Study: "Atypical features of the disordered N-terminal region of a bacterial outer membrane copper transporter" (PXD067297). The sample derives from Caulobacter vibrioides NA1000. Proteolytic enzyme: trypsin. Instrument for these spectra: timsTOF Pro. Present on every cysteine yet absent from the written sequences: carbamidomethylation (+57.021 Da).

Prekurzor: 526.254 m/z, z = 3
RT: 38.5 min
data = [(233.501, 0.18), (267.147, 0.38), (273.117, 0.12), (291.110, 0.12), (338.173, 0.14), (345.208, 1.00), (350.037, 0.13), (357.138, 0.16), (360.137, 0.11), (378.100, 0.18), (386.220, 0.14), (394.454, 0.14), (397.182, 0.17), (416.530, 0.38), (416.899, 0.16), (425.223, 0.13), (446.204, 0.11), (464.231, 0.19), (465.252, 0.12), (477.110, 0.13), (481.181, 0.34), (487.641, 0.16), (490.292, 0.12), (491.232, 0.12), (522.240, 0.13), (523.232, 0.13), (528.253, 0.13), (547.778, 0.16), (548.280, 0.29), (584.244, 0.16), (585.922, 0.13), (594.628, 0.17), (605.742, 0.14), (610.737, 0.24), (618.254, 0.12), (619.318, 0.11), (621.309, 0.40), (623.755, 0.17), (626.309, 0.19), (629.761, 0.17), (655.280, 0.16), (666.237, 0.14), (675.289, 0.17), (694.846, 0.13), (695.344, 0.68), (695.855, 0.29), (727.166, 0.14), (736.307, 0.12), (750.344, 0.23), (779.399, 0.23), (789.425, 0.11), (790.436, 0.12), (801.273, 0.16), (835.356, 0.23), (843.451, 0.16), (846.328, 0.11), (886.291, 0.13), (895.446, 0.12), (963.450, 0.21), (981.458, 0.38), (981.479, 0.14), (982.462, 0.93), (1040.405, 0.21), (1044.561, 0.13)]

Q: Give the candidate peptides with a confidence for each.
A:
1. GMFFISDYRDPTK (0.99)

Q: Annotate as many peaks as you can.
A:
345.208  y3
491.232  y8++
547.778  y9++
621.309  y10++
694.846  y11++
779.399  y6
963.450  y8-H2O
981.458  y8

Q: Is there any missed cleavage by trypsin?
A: Cleavage was missed after R9, for a total of 1.